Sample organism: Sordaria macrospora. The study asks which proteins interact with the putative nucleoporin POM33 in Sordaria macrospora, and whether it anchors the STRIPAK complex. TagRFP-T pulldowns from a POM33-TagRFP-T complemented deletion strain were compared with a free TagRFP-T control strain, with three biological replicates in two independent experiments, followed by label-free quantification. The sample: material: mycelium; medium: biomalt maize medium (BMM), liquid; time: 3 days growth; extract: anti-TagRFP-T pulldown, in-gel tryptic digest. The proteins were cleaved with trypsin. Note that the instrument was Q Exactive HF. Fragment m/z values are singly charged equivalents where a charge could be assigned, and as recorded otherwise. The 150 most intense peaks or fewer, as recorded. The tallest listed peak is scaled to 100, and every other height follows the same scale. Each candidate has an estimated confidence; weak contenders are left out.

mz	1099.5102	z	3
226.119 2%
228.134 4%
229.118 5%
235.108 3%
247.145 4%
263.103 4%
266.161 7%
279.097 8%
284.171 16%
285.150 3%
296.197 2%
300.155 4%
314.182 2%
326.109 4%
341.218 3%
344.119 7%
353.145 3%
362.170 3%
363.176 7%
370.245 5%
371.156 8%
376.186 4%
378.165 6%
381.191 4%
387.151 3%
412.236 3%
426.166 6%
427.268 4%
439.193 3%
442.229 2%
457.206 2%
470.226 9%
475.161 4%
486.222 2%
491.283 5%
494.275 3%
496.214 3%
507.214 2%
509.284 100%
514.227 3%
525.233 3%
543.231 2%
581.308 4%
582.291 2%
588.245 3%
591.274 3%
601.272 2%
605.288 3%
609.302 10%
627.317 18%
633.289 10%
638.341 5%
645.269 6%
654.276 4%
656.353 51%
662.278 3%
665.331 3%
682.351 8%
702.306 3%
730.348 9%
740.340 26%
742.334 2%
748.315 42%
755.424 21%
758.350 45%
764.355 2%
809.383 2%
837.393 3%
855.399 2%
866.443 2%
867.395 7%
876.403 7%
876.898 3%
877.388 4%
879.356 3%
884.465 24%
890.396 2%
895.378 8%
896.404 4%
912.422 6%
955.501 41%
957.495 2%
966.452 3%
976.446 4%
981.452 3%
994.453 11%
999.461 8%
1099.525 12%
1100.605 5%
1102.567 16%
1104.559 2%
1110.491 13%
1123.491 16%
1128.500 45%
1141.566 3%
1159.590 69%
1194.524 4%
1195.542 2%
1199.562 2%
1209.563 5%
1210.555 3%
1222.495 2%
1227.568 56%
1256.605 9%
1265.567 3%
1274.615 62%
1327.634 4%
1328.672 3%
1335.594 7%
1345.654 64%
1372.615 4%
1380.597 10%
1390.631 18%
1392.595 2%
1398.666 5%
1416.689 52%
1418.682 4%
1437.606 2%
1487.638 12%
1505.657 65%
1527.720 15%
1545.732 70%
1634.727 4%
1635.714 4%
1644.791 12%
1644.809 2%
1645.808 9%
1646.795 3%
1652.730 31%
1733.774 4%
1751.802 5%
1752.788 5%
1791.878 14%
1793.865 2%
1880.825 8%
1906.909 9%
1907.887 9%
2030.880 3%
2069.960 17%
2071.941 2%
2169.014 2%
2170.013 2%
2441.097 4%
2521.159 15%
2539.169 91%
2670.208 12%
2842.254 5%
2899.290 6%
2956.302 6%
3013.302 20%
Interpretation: LGLGGGGDMPGSEVYDFVEAADGFAEVFPQHK
How sure: 99%
Mods: none
Precursor mass error: -1.3 ppm
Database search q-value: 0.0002
Taxon: Sordaria macrospora
Precursor neutral mass: 3295.509 Da
Fragment ions: {"284.171": "y2 +HK", "412.236": "y3 +Q", "509.284": "y4 +P", "656.353": "y5 +F", "755.424": "y6 +V", "884.465": "y7 +E", "955.501": "y8 +A", "1102.567": "y9 +F", "1159.590": "y10 +G", "1274.615": "y11 +D", "1345.654": "y12 +A", "1416.689": "y13 +A", "1545.732": "y14 +E", "1644.791": "y15 +V", "1791.878": "y16 +F", "1906.909": "y17 +D", "2069.960": "y18 +Y", "2169.014": "y19 +V", "2539.169": "y23", "2670.208": "y24 +M", "1335.594": "y24++", "2842.254": "y26 +GD", "2899.290": "y27 +G", "2956.302": "y28 +G", "341.218": "b4", "627.317": "b8", "758.350": "b9 +M", "855.399": "b10 +P", "912.422": "b11 +G", "999.461": "b12 +S", "1128.500": "b13 +E", "1227.568": "b14 +V", "1390.631": "b15 +Y", "1505.657": "b16 +D", "1652.730": "b17 +F", "1751.802": "b18 +V", "1880.825": "b19 +E", "266.161": "y2-H2O", "866.443": "y7-H2O", "1141.566": "y10-H2O", "1256.605": "y11-H2O", "1327.634": "y12-H2O", "1398.666": "y13-H2O", "1527.720": "y14-H2O", "764.355": "y14-H2O++", "2521.159": "y23-H2O", "494.275": "b7-H2O", "609.302": "b8-H2O", "740.340": "b9-H2O", "837.393": "b10-H2O", "981.452": "b12-H2O", "1110.491": "b13-H2O", "1209.563": "b14-H2O", "1372.615": "b15-H2O", "1487.638": "b16-H2O", "1634.727": "b17-H2O", "1733.774": "b18-H2O", "226.119": "int. PQ", "228.134": "int. GLG", "229.118": "int. EV", "235.108": "int. DF-CO", "247.145": "int. FV", "263.103": "int. DF", "279.097": "int. YD", "300.155": "int. VEA", "362.170": "int. DFV", "363.176": "int. PQH", "371.156": "int. PGSE", "376.186": "int. FVE", "378.165": "int. VYD", "387.151": "int. EAAD", "426.166": "int. YDF", "470.226": "int. PGSEV", "525.233": "int. VYDF", "633.289": "int. PGSEVY", "1645.808": "y15 M+1", "2170.013": "y19 M+1"}